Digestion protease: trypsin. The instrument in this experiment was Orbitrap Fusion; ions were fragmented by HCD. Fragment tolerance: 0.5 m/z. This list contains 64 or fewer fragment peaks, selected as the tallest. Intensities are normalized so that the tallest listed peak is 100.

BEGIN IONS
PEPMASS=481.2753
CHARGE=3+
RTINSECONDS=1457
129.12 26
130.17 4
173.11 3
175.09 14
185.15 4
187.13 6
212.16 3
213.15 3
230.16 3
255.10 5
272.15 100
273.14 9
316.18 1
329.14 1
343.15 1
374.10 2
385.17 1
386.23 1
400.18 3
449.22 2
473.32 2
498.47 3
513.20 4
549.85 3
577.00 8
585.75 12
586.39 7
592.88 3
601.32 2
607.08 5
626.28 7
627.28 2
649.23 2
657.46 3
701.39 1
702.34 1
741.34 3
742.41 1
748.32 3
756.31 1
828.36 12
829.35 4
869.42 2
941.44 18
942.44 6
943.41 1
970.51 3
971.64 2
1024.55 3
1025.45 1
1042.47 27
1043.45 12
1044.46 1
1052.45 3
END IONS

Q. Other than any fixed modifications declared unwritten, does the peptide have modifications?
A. No modification to report.

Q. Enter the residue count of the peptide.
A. Residues: 13.

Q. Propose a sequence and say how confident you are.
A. KTISDIIAGRDPR
Estimated probability: 99%
Could also be: -

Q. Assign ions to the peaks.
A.
175.09,y(1)
272.15,y(2)
449.22,y(8)++
607.08,y(11)++
657.46,y(12)++
230.16,b(2)
585.75,b(11)++
255.10,y(2)-NH3
212.16,b(2)-H2O
213.15,b(2)-NH3
577.00,b(11)-H2O++